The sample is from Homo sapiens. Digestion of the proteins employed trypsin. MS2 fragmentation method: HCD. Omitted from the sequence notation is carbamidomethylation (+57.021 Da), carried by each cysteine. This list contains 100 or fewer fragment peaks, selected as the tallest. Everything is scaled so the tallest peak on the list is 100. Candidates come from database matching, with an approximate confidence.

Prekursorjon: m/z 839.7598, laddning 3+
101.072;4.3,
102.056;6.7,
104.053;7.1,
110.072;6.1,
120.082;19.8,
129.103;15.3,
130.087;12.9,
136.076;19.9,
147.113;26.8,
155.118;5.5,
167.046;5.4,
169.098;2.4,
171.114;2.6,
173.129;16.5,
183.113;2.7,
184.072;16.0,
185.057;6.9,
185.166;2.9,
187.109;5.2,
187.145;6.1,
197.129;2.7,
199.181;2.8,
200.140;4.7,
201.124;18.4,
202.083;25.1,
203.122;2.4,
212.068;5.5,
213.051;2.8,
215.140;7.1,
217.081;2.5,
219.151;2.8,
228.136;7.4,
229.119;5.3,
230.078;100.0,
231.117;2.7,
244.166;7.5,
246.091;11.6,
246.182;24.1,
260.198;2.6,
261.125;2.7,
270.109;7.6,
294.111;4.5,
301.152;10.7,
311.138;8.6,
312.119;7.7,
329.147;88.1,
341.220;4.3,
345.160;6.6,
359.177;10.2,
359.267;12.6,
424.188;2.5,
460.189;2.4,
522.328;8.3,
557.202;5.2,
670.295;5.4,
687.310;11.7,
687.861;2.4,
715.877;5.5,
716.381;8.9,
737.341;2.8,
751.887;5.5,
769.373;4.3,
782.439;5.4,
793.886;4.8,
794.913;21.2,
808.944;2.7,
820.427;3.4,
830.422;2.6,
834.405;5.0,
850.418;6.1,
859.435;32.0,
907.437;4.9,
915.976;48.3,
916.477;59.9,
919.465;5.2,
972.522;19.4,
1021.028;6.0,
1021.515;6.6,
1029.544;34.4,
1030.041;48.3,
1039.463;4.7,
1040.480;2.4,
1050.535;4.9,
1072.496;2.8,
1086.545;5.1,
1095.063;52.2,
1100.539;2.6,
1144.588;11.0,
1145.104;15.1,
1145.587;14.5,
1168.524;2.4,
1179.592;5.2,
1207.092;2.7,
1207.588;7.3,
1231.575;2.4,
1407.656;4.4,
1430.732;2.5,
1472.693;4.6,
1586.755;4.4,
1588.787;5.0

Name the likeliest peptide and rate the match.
{"NDVMNLLESAGFSRSNPYYIVK": "99%"}

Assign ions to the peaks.
y1+ (147.113) | y2+ (246.182) | y3+ (359.267) | y4+ (522.328) | y6+ (782.439) | y12+ (1430.732) | y12++ (715.877) | y14++ (794.913) | y15++ (859.435) | y16++ (915.976) | y17++ (972.522) | y18++ (1029.544) | y19++ (1095.063) | y20++ (1144.588) | b2+ (230.078) | b3+ (329.147) | b4+ (460.189) | b6+ (687.310) | y1-H2O+ (129.103) | y1-NH3+ (130.087) | y18-NH3++ (1021.028) | y19-NH3++ (1086.545) | b2-H2O+ (212.068) | b2-NH3+ (213.051) | b3-H2O+ (311.138) | b3-NH3+ (312.119) | b5-NH3+ (557.202) | b6-NH3+ (670.295) | a2+ (202.083) | a3+ (301.152) | int NL-CO (200.140) | int VM-CO (203.122) | int ES (217.081) | int NL (228.136) | int VM (231.117) | int MN (246.091) | int PY (261.125) | int NLL (341.220) | int VMN (345.160) | int MNL (359.177) | int PYY (424.188) | immonium E (102.056) | immonium M (104.053) | immonium F (120.082) | immonium Y (136.076) | y12++ iso1 (716.381) | y16++ iso1 (916.477) | y18++ iso1 (1030.041)

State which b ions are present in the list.
b2, b3, b4 and b6.